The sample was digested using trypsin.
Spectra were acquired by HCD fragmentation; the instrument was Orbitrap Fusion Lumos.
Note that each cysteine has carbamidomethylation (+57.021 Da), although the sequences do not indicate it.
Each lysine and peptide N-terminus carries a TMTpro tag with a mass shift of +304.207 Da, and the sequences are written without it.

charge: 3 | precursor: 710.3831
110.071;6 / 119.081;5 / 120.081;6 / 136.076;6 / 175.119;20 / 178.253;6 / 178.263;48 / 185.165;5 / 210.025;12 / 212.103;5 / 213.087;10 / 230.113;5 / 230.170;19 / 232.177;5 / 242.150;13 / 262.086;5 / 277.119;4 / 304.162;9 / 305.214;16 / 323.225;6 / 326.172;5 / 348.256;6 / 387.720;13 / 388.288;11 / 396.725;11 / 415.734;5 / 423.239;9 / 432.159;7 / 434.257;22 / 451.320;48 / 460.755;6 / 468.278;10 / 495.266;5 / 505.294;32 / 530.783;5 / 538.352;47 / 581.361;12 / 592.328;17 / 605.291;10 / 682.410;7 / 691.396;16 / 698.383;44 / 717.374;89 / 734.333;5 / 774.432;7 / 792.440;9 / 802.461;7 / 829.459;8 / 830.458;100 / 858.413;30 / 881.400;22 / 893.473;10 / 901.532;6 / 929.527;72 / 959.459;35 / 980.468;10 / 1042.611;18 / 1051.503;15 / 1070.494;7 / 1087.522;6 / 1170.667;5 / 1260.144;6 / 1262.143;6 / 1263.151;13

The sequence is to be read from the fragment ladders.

Neutral mass 2128.127 Da (precursor m/z 710.3831, 3+).

The y ladder begins at 19.018 (water plus a proton) and is read from the C-terminus:
y1 451.320: +432.302 = K(+304.21)
y2 538.352: +87.032 = S
y3 698.383: +160.031 = C(+57.02)
y4 858.413: +160.030 = C(+57.02)
y5 959.459: +101.046 = T
y6 1087.522: +128.063 = Q
Going from the last y ion to the whole peptide (MH+): 1041.61 = a gap (residues unknown)

The b ladder begins at 1.007 (a proton) and is read from the N-terminus:
b1 434.257: +433.250 = E with the terminal +304.21
b2 505.294: +71.037 = A
b4 717.374: +212.080 = a mass that would fit D + P
b5 830.458: +113.084 = L/I
b6 929.527: +99.069 = V
b7 1042.611: +113.084 = L/I
b8 1170.667: +128.056 = Q

Sequence with mass gaps: EA[212.080 Da]LVLQTCCSK. Any L could be I.

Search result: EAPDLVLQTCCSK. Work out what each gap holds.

PD weighs 212.080, for the gap of 212.080.
Its calculated mass is 2128.115 Da, and the precursor gives 2128.127.

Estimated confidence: 99%
Peak identities:
- 212.103: internal-QT-18
- 213.087: internal-PD
- 230.113: internal-QT
- 242.150: internal-LQ
- 262.086: internal-TC
- 305.214: whole tag
- 326.172: internal-PDL
- 434.257: b1
- 451.320: y1
- 505.294: b2
- 538.352: y2
- 698.383: y3
- 717.374: b4
- 802.461: a5
- 830.458: b5
- 858.413: y4
- 901.532: a6
- 929.527: b6
- 959.459: y5
- 1042.611: b7
- 1070.494: y6-17
- 1087.522: y6
- 1170.667: b8
Likely interfering peptide: SAEVTAGSAAVFEAETER (3+, m/z 710.36): y1 175.119, y2 304.162, b3 592.328, y5 605.291, b4 691.396, y6 734.333, b5 792.440, y7 881.400, y8 980.468, y9 1051.503